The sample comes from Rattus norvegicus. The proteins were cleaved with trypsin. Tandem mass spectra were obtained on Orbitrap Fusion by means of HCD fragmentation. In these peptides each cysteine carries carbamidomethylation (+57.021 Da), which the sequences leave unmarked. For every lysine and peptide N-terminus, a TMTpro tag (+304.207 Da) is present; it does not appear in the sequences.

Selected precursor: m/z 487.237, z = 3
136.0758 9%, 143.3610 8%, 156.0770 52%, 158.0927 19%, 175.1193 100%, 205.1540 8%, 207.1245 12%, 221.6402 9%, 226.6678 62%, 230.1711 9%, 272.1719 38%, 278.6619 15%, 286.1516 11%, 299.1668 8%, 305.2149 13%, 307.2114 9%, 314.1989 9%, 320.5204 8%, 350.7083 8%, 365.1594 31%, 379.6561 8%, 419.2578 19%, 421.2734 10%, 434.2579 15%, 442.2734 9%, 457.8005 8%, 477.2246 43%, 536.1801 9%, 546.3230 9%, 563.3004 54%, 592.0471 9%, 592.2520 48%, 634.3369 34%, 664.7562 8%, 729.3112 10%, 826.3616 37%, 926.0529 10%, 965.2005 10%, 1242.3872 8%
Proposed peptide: EEAPHDCAAR
How sure: very strong
Alternatives: none
Mods: only the fixed ones
Chemical formula: C53[13C]7H95N17[15N]2O21S
Intensity explained: 51%
Cleavages seen: 7 of 9
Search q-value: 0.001
Precursor neutral mass: 1458.689 Da
Order not fixed by the main ion series: C7-A9
Ions assigned: y1-NH3+ = 158.09 | y1+ = 175.12 | tag ion = 305.21 | y6++ = 365.16 | b1+ = 434.26 | y4+ = 477.22 | b2+ = 563.30 | y5+ = 592.25 | b3+ = 634.34 | y6+ = 729.31 | y7+ = 826.36